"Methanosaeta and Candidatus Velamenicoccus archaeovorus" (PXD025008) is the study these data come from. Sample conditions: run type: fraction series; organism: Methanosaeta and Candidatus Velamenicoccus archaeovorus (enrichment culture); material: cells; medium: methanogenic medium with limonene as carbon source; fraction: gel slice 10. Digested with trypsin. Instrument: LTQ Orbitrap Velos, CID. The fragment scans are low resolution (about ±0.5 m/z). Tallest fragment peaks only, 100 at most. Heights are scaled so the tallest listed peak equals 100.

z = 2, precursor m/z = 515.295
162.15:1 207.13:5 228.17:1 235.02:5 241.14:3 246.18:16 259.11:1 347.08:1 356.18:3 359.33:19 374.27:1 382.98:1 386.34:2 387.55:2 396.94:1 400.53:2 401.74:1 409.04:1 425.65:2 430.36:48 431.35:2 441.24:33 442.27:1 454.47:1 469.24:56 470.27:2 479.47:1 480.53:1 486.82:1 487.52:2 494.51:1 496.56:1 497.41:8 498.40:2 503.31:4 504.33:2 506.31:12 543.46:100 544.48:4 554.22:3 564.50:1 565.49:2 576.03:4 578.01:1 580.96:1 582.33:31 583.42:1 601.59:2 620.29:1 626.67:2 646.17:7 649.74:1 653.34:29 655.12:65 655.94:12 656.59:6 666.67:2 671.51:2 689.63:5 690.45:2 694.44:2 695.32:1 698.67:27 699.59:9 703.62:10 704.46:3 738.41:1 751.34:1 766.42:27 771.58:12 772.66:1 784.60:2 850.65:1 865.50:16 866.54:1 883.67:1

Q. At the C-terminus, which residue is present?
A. K (lysine).

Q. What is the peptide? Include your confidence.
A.
  EEDILAIVK - very high

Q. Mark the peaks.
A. 241.14 is b2-H2O, 246.18 is y2, 356.18 is b3-H2O, 359.33 is y3, 386.34 is y7++, 430.36 is y4, 431.35 is y4 13C, 469.24 is b4-H2O, 506.31 is parent-H2O++, 543.46 is y5, 544.48 is y5 13C, 582.33 is b5-H2O, 583.42 is b5-H2O 13C, 653.34 is b6-H2O, 656.59 is y6, 766.42 is b7-H2O, 771.58 is y7, 772.66 is y7 13C, 784.60 is b7, 865.50 is b8-H2O, 866.54 is b8-H2O 13C